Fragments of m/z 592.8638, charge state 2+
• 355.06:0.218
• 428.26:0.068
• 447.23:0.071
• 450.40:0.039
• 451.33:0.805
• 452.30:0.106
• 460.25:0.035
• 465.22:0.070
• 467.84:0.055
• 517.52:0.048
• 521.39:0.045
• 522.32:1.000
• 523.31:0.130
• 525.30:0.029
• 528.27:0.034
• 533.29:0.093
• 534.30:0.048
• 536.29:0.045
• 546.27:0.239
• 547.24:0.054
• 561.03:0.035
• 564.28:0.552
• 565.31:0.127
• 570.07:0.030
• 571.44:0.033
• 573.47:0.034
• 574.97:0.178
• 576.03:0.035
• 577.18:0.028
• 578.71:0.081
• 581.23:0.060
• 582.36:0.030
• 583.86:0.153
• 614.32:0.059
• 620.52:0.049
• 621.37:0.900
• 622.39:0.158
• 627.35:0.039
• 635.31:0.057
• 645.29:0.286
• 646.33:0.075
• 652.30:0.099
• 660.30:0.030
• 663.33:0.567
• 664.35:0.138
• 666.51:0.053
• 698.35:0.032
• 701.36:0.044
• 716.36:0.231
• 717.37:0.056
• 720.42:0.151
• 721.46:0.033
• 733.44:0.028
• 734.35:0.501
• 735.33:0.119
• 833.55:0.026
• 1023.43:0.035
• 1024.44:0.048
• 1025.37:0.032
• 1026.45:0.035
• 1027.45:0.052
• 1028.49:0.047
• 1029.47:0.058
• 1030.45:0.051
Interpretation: SYTLVVAK[TMTpro]
Estimated probability: 99%
Molecular formula: C49[13C]7H94N10[15N]2O15
Intensity explained: 76%
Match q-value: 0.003
Source protein: Band 4.1-like protein 2 (EPB41L2, O43491)
Protein positions: 87-94
Observed mass: 1183.713 Da
Fragment matches: b4-H2O = 447.23 | y1 = 451.33 | y1 isotope = 452.30 | b4 = 465.22 | y2 = 522.32 | y2 isotope = 523.31 | a5 = 536.29 | b5-H2O = 546.27 | b5-H2O isotope = 547.24 | b5 = 564.28 | b5 isotope = 565.31 | p-H2O++ = 583.86 | y3 = 621.37 | y3 isotope = 622.39 | a6 = 635.31 | b6-H2O = 645.29 | b6-H2O isotope = 646.33 | b6 = 663.33 | b6 isotope = 664.35 | b7-H2O = 716.36 | b7-H2O isotope = 717.37 | y4 = 720.42 | y4 isotope = 721.46 | b7 = 734.35 | b7 isotope = 735.33 | y5 = 833.55

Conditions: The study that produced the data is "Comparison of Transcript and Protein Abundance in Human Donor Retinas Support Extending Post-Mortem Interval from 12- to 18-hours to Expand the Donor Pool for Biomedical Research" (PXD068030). The sample comes from Homo sapiens. The peptides come from proteins digested with trypsin. Instrument: Orbitrap Eclipse (fragmentation by CID). The fragment scans are low resolution (about ±0.5 m/z).